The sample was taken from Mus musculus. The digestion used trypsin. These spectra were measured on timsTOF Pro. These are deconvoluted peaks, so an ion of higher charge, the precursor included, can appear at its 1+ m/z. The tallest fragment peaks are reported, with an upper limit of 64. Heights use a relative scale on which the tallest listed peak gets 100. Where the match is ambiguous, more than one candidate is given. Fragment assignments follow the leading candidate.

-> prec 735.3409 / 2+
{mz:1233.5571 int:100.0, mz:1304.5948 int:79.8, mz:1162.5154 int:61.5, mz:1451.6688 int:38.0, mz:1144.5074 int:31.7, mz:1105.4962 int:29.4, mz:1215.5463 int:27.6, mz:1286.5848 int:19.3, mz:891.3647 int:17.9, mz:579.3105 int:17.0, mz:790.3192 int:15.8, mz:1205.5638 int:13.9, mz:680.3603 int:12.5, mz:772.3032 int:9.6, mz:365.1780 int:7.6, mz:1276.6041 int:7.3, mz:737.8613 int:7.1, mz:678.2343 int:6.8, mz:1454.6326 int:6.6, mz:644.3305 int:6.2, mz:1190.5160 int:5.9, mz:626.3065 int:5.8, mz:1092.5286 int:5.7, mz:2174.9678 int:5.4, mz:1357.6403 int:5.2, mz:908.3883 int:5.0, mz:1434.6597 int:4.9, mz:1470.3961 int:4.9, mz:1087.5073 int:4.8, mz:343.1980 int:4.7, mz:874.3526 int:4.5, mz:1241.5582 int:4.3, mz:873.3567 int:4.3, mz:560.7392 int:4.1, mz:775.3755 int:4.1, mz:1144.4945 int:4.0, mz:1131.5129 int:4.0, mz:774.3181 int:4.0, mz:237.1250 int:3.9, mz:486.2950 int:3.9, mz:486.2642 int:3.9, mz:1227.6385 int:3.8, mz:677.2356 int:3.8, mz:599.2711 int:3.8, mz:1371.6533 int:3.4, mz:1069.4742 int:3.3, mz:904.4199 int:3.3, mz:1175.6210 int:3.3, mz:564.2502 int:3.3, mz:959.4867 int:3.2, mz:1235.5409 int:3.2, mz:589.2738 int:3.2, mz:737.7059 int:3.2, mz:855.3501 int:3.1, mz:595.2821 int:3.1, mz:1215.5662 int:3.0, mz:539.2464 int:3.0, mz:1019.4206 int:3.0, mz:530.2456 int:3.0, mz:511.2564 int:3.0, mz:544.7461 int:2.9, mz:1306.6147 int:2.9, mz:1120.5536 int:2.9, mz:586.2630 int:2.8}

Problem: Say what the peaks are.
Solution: {"y2": 237.1250, "internal K[hydroxyisobutyryl]GA": 343.1980, "y4": 365.1780, "internal ITK[hydroxyisobutyryl]G": 486.2950, "b8-NH3++": 544.7461, "y5": 579.3105, "b5": 677.2356, "y6": 680.3603, "b6-H2O": 772.3032, "b6": 790.3192, "b7-H2O": 873.3567, "b7-H2O isotope": 874.3526, "b7": 891.3647, "b8": 1105.4962, "b9-H2O": 1144.5074, "b9": 1162.5154, "a10": 1205.5638, "b10-H2O": 1215.5463, "b10": 1233.5571, "a11": 1276.6041, "b11-H2O": 1286.5848, "b11": 1304.5948}

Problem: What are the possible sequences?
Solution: EC[Carbamidomethyl]HYSITK[hydroxyisobutyryl]GAAF (prob. 0.90)

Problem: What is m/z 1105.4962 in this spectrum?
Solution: Ion b8 is the peak at m/z 1105.4962: the first 8 residues (ECHYSITK), charge 1+.

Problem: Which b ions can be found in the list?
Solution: b5, b6, b7, b8, b9, b10 and b11.